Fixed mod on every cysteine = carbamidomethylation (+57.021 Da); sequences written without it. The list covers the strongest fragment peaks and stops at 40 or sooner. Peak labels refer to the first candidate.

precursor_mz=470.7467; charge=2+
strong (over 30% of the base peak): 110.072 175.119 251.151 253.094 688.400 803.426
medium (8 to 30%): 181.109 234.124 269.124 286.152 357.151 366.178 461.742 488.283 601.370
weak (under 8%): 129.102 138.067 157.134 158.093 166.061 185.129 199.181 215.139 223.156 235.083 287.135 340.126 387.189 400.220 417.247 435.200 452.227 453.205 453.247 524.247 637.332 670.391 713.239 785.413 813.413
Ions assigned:
* 110.072 = immonium H
* 157.134 = int(LA-CO)
* 158.093 = y1-NH3
* 175.119 = y1
* 185.129 = int(LA)
* 235.083 = b2-H2O
* 253.094 = b2
* 286.152 = y2-H2O
* 287.135 = y2-NH3
* 340.126 = b3
* 387.189 = int(DSLA)
* 400.220 = y3-NH3
* 417.247 = y3
* 435.200 = b4-H2O
* 461.742 = p-H2O++
* 488.283 = y4
* 524.247 = b5
* 601.370 = y5
* 637.332 = b6
* 670.391 = y6-H2O
* 688.400 = y6
* 785.413 = y7-H2O
* 803.426 = y7
Interpretation: HDSLAIER [0.99]
Modifications: none | Formula: C39H65N13O14 | Calculated mass: 939.4774 Da | Error: +1.5 ppm | Explained intensity: 76% | Protein: Signal peptidase complex subunit 2 (SPCS2, Q15005) | Protein positions: 216-223 | Species: Homo sapiens | Neutral mass: 939.479 Da | Residues the ladder does not order: none

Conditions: The biological material was derived from Homo sapiens. For these spectra the fragmentation method was HCD.